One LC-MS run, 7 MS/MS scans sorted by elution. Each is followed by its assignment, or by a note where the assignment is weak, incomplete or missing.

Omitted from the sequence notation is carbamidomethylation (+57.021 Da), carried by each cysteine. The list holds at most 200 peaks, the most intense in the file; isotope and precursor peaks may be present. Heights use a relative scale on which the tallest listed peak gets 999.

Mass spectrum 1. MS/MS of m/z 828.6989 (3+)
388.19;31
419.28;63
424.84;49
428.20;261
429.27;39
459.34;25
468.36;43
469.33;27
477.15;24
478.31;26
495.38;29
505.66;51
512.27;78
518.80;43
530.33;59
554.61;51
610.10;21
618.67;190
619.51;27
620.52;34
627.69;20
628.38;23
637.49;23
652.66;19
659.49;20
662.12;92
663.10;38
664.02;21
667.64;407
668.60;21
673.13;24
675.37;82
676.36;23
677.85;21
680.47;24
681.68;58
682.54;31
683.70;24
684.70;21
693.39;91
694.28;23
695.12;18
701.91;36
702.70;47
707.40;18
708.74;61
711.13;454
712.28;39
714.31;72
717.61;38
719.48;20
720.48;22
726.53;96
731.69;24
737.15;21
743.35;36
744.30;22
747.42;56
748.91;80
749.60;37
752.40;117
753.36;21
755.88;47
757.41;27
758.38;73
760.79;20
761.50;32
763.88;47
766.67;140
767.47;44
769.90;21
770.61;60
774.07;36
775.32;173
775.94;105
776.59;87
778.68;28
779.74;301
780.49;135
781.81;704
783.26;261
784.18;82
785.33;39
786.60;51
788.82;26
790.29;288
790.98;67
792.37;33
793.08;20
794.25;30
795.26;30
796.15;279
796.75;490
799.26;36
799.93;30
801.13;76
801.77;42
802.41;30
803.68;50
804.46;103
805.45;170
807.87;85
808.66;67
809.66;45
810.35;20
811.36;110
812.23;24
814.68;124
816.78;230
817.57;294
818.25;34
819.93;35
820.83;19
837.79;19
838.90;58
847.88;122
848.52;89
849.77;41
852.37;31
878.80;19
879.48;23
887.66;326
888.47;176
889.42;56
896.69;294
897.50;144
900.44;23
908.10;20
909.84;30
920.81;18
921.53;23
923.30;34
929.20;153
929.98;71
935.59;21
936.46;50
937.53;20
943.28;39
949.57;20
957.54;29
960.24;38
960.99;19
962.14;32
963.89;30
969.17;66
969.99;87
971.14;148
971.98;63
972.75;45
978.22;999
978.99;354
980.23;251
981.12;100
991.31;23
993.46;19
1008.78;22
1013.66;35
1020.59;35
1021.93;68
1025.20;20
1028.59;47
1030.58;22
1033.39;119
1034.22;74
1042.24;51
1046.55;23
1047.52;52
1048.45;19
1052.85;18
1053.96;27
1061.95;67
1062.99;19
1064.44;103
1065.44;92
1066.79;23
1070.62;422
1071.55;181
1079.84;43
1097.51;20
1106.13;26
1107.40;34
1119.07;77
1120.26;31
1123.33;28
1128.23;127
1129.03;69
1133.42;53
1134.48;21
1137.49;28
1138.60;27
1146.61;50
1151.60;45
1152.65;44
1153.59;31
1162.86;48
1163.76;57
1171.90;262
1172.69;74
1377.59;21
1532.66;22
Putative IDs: {"AASDGQYENQSPEATSPRS[+79.9663]PGVR": "70%", "AASDGQYENQSPEATS[+79.9663]PRSPGVR": "30%"}
Precursor neutral mass: 2483.075 Da
Matched peaks for the leading candidate: 428.20 y4, 429.27 y4 iso1, 618.67 y11(2+) or y12-98(2+), 662.12 y13-98(2+), 667.64 y12(2+), 675.37 b7-18, 676.36 b7-18 iso1, 693.39 b7, 694.28 b7 iso1, 711.13 y13(2+), 752.40 y20(3+), 775.32 b15(2+) or y14(2+), 781.81 y21(3+), 796.15 precursor-98(3+), 804.46 b8-18, 805.45 b8-17 or y22(3+), 848.52 y7, 887.66 y16-18(2+), 896.69 y16(2+), 929.20 y17-98(2+), 978.22 y17(2+), 1064.44 b10, 1070.62 y19(2+), 1128.23 y20(2+), 1171.90 y21(2+), 1377.59 b13

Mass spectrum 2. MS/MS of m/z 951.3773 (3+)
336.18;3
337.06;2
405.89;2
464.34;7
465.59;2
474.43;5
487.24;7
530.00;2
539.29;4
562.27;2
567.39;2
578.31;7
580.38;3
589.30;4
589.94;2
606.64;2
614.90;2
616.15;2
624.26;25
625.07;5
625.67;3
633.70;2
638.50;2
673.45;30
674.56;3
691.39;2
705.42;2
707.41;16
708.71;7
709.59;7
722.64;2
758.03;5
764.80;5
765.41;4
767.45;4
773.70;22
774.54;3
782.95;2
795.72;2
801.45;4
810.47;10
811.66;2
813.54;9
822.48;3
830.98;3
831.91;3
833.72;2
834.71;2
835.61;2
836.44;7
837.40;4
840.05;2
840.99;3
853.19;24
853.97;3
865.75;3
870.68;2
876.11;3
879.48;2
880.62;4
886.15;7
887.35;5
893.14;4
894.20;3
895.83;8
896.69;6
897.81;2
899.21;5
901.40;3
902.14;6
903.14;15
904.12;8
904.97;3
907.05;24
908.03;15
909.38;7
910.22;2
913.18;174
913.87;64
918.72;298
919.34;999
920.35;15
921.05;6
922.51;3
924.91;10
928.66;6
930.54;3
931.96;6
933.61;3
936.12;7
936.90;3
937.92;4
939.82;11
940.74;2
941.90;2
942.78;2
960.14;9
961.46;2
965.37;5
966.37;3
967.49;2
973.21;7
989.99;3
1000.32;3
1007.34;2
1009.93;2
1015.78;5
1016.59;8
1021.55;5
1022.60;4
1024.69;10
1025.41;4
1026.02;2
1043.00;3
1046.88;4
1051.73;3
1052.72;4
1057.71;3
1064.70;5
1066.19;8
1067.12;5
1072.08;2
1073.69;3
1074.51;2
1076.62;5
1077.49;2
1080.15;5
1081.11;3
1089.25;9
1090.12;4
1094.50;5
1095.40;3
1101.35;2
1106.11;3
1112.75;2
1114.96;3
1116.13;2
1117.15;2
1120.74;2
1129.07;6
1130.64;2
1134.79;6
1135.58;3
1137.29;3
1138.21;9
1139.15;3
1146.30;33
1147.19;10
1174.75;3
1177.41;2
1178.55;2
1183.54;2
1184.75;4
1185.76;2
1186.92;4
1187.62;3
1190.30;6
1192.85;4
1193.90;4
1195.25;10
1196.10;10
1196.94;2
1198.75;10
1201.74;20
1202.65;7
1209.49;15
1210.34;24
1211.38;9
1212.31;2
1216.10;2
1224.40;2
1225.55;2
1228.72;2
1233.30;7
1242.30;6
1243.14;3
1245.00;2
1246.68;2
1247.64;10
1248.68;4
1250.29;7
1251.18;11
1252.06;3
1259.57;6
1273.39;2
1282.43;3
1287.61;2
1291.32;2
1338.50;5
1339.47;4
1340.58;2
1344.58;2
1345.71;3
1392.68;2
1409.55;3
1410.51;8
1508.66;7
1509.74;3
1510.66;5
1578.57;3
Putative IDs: {"[-17.0265]-QSHQNEEEEDEAVS[+79.9663]TEHWHQSPR": "55%", "[-17.0265]-QSHQNEEEEDEAVST[+79.9663]EHWHQSPR": "20%", "[-17.0265]-QSHQNEEEEDEAVSTEHWHQS[+79.9663]PR": "15%"}
Precursor neutral mass: 2851.110 Da
Matched peaks for the leading candidate: 773.70 y13-98(2+), 853.19 y21-98(3+), 918.72 precursor-98(3+), 1146.30 y19-98(2+), 1210.34 y20-98(2+)

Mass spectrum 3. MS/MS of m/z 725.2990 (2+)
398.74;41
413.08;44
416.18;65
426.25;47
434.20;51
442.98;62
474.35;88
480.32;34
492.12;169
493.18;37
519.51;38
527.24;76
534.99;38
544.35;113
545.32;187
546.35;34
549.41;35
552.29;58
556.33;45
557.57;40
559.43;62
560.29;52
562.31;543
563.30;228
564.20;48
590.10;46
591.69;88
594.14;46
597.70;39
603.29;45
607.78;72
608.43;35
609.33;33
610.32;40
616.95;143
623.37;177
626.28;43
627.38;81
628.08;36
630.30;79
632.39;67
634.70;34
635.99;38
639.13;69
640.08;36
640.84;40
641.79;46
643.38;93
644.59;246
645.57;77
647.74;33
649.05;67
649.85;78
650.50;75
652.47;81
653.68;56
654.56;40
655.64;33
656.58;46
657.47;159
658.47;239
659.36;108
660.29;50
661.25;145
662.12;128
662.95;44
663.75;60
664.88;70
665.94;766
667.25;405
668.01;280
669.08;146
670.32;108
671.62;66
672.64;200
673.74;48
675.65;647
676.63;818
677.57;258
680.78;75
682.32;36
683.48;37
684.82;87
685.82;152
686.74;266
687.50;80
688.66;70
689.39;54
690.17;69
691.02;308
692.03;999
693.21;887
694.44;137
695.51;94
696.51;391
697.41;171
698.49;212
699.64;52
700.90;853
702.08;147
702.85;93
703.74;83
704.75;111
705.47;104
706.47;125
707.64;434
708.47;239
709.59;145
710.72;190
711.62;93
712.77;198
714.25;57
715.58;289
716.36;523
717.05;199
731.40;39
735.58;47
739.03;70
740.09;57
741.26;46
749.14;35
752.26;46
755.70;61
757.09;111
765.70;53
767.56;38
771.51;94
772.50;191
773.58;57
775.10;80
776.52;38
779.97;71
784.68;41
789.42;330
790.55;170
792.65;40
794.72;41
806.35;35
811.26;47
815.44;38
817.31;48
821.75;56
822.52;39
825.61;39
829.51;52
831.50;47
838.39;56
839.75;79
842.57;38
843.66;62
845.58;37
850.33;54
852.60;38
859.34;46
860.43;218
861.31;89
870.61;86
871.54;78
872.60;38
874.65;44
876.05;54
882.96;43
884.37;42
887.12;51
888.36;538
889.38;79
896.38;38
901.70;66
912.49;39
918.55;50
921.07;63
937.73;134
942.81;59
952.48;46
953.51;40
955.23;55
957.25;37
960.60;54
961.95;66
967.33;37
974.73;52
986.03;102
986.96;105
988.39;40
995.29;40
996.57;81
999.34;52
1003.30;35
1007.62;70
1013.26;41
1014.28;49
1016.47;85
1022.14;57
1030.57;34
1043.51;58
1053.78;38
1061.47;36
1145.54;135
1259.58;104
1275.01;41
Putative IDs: {"SS[+79.9663]TSFANIQENAT": "40%", "SSTS[+79.9663]FANIQENAT": "40%", "SST[+79.9663]SFANIQENAT": "15%", "S[+79.9663]STSFANIQENAT": "5%"}
Precursor neutral mass: 1448.583 Da
Matched peaks for the leading candidate: 434.20 y4, 562.31 y5, 661.25 b6, 676.63 precursor-98(2+), 716.36 precursor-18(2+), 789.42 y7, 790.55 y7 iso1, 860.43 y8, 861.31 y8 iso1, 888.36 b8, 889.38 b8 iso1, 918.55 b9-98, 1016.47 b9, 1145.54 b10, 1259.58 b11

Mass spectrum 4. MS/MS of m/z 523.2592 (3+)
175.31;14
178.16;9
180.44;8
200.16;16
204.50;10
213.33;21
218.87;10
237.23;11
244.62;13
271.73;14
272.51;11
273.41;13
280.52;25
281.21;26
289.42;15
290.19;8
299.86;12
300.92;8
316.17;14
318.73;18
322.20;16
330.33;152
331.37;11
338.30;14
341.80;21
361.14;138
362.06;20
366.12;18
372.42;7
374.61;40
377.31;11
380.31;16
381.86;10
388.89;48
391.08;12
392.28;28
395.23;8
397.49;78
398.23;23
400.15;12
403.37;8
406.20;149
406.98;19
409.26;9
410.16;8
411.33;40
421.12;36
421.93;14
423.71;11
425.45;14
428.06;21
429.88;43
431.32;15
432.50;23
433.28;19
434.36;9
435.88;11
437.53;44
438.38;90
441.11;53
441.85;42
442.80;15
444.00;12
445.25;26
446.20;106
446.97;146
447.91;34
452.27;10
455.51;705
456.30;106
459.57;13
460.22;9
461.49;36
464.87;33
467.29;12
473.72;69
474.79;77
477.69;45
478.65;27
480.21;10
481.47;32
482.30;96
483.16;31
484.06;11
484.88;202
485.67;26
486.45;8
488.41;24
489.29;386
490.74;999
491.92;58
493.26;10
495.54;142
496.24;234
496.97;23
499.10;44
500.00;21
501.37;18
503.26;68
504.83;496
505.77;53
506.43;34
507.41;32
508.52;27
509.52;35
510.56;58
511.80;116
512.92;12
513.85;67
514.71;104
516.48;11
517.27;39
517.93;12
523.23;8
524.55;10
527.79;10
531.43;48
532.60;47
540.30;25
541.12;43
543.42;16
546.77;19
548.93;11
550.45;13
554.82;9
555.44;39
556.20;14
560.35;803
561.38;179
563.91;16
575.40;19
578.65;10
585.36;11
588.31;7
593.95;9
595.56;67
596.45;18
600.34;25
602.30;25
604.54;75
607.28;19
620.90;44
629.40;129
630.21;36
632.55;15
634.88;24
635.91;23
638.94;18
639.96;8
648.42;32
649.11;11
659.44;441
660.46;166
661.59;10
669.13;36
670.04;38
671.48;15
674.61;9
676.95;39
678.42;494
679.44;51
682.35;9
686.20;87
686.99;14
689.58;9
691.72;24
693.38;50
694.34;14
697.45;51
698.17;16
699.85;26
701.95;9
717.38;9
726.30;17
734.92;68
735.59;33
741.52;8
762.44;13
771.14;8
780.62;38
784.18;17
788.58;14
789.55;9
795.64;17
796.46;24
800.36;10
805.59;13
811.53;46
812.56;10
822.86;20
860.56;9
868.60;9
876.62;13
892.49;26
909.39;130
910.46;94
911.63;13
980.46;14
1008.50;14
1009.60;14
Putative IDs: {"VLS[+79.9663]KANSEVAQWR": "90%", "VLSKANS[+79.9663]EVAQWR": "5%"}
Elemental formula: C65H107N20O23P | Bonds covered: 8 of 12 | Precursor neutral mass: 1566.756 Da
Matched peaks for the leading candidate: 330.33 y5(2+), 341.80 b7-98(2+), 361.14 y2, 362.06 y2 iso1, 406.20 b8-98(2+), 438.38 y7(2+), 446.20 b8-18(2+), 455.51 b8(2+), 489.29 y3, 490.74 precursor-98(3+), 495.54 y8(2+), 504.83 b9(2+), 540.30 b10(2+), 555.44 b11-98(2+), 560.35 y4, 561.38 y4 iso1, 629.40 y11-98(2+), 648.42 b12-98(2+), 659.44 y5, 660.46 y5 iso1, 678.42 y11(2+), 686.20 y12-98(2+), 693.38 b6, 694.34 b6 iso1, 734.92 y12(2+), 811.53 b8-98, 812.56 b8-98 iso1, 909.39 b8, 910.46 b8 iso1

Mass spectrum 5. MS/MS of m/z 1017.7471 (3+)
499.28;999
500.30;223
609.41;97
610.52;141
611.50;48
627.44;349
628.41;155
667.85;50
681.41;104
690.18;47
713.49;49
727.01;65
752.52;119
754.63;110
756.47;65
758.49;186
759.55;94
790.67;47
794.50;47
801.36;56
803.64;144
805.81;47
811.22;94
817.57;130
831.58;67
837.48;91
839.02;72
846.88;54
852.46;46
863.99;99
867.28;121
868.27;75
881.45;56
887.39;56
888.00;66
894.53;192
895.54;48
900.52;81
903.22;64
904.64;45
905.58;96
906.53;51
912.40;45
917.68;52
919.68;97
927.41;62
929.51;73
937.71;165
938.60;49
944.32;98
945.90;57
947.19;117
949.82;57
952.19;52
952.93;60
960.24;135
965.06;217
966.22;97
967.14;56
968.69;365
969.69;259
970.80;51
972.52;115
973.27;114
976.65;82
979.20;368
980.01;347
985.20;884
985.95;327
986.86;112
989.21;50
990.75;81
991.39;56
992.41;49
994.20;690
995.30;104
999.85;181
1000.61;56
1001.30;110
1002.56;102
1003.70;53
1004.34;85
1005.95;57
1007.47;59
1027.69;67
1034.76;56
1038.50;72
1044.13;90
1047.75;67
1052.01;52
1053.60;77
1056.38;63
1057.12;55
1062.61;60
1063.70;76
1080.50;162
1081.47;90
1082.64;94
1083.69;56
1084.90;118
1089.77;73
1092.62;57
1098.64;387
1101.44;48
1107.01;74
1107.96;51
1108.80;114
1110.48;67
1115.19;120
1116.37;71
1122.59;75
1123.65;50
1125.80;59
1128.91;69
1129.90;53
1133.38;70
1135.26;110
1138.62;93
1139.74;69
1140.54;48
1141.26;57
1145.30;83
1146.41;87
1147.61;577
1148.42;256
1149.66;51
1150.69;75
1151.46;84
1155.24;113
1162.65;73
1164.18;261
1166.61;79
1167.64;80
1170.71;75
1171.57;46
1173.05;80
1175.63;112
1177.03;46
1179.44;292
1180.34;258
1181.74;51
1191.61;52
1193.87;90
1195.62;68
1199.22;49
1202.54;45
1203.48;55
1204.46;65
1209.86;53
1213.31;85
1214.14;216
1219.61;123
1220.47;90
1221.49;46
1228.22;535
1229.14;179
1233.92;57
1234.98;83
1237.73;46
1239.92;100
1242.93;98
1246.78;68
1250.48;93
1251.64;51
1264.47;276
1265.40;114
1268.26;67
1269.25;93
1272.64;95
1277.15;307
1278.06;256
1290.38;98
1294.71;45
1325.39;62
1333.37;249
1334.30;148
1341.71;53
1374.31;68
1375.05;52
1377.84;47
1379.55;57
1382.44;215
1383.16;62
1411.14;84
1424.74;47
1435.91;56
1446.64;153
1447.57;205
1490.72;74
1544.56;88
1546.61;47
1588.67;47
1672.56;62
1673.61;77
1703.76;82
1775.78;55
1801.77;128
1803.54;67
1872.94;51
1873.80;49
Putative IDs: {"AGGAES[+79.9663]GPEEDALS[+79.9663]LGAEACNFMQPLGGR": "99%"}
Elemental formula: C119H189N35O51P2S2 | Bonds covered: 14 of 28 | Precursor neutral mass: 3050.219 Da
Matched peaks: 499.28 y5, 500.30 y5 iso1, 609.41 y6-18 or b8-98, 627.44 y6, 628.41 y6 iso1, 752.52 b16-98(2+), 754.63 y14(2+), 758.49 y7, 759.55 y7 iso1, 811.22 y15(2+), 867.28 b10-98, 868.27 b10-98 iso1, 894.53 y16(2+), 905.58 y8, 906.53 y8 iso1, 985.20 precursor-98(3+), 1044.13 y19(2+), 1080.50 b11, 1081.47 b11 iso1, 1098.64 b22-98(2+), 1108.80 y20(2+), 1138.62 b22-18(2+), 1147.61 b22(2+), 1151.46 b12, 1164.18 b23-98(2+) or y21-18(2+), 1179.44 y10, 1180.34 y10 iso1, 1228.22 b24-98(2+), 1250.48 y11, 1251.64 y11 iso1, 1264.47 b13, 1265.40 b13 iso1, 1277.15 b24(2+), 1379.55 y12, 1446.64 b15-98, 1544.56 b15, 1672.56 b17, 1673.61 b17 iso1, 1801.77 b18

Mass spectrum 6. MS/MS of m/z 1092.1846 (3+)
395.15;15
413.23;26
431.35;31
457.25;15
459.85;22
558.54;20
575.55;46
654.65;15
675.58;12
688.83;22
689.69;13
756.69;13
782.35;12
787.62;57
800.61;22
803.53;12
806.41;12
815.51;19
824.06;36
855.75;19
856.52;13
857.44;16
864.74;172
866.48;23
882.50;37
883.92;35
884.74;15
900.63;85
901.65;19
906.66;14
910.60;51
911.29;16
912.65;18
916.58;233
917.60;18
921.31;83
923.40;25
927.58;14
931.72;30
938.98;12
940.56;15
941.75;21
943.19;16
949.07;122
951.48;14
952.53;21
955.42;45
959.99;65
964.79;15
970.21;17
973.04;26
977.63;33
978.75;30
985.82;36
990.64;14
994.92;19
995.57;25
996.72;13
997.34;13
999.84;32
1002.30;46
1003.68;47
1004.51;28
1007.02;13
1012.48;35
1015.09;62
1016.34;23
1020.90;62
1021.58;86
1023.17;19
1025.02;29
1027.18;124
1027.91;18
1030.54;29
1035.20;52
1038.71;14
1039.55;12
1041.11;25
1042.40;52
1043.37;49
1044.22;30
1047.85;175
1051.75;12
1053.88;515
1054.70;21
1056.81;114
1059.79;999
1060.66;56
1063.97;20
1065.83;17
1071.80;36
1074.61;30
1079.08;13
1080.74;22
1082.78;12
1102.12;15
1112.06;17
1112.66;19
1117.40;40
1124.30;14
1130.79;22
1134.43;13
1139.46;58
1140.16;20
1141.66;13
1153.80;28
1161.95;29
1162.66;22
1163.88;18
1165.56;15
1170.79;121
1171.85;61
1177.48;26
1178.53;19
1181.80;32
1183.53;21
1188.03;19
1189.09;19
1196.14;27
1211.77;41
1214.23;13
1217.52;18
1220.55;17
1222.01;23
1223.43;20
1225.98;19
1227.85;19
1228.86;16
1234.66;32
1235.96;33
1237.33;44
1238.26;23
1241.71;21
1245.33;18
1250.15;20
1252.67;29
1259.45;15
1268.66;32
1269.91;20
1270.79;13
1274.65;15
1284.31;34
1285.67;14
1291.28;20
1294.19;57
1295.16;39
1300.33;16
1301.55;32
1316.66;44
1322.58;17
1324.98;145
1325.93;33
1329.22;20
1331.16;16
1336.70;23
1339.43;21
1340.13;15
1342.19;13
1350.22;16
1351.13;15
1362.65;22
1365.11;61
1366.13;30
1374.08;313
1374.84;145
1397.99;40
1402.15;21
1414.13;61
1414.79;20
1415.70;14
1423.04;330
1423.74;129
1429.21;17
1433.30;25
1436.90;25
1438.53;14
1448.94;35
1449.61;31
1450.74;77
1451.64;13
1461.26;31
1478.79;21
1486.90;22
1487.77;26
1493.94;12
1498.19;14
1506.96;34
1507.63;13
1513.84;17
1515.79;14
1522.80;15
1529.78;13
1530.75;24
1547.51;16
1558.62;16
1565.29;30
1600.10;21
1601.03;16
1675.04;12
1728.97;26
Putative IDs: {"ATEEPS[+79.9663]GTGS[+79.9663]DELIKSDQVNGVLVLSLLDK": "75%", "ATEEPSGT[+79.9663]GS[+79.9663]DELIKSDQVNGVLVLSLLDK": "15%", "ATEEPS[+79.9663]GT[+79.9663]GSDELIKSDQVNGVLVLSLLDK": "5%"}
Precursor neutral mass: 3273.532 Da
Matched peaks for the leading candidate: 413.23 b4-18, 431.35 b4, 787.62 y7, 800.61 y15(2+), 864.74 y16(2+), 900.63 y8, 901.65 y8 iso1, 916.58 y25(3+) or y26-98(3+), 921.31 y17(2+), 949.07 y26(3+), 999.84 y9, 1056.81 y10, 1059.79 precursor-98(3+), 1170.79 y11, 1171.85 y11 iso1, 1211.77 y22(2+), 1269.91 y12, 1270.79 y12 iso1, 1374.08 y25(2+), 1397.99 y13, 1423.04 y26(2+), 1449.61 b14-98, 1600.10 y15, 1601.03 y15 iso1

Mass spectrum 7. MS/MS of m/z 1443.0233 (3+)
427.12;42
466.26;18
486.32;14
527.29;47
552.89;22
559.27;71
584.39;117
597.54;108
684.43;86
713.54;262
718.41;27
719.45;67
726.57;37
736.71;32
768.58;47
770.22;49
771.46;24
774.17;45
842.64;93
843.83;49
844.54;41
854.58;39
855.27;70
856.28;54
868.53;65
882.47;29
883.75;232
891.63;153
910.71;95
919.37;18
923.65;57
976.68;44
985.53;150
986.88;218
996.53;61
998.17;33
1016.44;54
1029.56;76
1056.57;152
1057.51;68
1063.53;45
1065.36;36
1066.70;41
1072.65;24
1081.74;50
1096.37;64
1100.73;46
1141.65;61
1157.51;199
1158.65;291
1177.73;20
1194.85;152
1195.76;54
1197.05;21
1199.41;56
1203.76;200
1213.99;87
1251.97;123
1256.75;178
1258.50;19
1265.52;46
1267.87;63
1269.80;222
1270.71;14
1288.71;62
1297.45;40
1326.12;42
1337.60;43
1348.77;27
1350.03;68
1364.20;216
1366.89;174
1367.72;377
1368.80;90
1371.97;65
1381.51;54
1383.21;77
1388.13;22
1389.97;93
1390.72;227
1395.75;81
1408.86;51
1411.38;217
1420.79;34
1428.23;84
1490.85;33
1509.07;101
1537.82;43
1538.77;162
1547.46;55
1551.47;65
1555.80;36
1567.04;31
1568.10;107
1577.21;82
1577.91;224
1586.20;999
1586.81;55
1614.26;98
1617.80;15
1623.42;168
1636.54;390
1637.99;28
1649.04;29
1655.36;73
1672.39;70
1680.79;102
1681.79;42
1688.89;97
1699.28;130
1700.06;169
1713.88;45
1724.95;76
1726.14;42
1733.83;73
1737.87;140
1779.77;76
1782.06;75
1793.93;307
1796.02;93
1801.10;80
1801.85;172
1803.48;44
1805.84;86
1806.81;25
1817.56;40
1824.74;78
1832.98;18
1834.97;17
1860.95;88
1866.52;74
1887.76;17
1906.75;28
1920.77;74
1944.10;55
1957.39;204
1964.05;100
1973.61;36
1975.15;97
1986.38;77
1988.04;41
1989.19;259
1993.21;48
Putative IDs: not identified
Precursor neutral mass: 4326.048 Da

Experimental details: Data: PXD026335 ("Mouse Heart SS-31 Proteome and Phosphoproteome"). The specimen is from Mus musculus. The study asks how aging changes the heart proteome and phosphoproteome in mice, and whether the mitochondria-targeted peptide elamipretide (SS-31) reverses these changes. Hearts from young mice, old mice, and old mice treated with elamipretide for 8 weeks were analysed by label-free shotgun proteomics. Hearts ground in liquid nitrogen, lysed in 8 M urea, reduced, alkylated and trypsin-digested, then desalted on tC18. Phosphopeptides enriched by Fe-IMAC; nanoLC C18 90 min gradient on an Orbitrap Velos, top-20 CID data-dependent acquisition. Sample conditions: material: heart; extract: phosphopeptide enrichment (Fe-IMAC); method: LTQ Orbitrap Velos, CID ion trap MS/MS. The protease used was trypsin. Fragmentation was carried out by CID. The fragment scans are low resolution (about ±0.5 m/z).